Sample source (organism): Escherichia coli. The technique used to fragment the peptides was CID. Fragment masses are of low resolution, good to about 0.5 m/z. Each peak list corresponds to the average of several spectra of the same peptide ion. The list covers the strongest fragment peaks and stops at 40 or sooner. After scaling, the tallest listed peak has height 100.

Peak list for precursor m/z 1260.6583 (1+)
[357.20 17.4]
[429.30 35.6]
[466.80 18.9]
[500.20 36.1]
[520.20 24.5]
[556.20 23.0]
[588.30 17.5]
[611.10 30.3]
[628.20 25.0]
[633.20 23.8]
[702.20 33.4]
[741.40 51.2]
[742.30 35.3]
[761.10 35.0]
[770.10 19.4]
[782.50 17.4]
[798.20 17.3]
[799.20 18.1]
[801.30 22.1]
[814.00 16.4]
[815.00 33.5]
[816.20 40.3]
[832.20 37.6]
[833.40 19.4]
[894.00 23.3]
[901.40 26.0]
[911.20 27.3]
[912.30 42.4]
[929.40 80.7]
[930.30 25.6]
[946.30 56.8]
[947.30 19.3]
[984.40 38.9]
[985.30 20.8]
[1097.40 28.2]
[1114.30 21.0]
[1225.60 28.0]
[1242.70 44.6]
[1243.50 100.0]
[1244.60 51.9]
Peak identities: 429.30 [y4], 500.20 [y5 +A], 628.20 [y6 +Q], 741.40 [y7 +L], 984.40 [y9 +NE], 1097.40 [y10 +I], 520.20 [b4], 633.20 [b5 +L], 761.10 [b6 +Q], 832.20 [b7 +A], 946.30 [b8 +N], 1114.30 [b10 +PA], 611.10 [y6-NH3], 1242.70 [p-H2O], 1243.50 [p-NH3], 947.30 [b8 13C], 985.30 [y9 13C]
Possible peptides:
  YINELQANPAK [secure]
Mods: none; Intensity explained: 49%; Cleavages seen: 8 of 10; Source protein: Transketolase 2 (tktB, P33570); Position in protein: 343-353; Taxon: Escherichia coli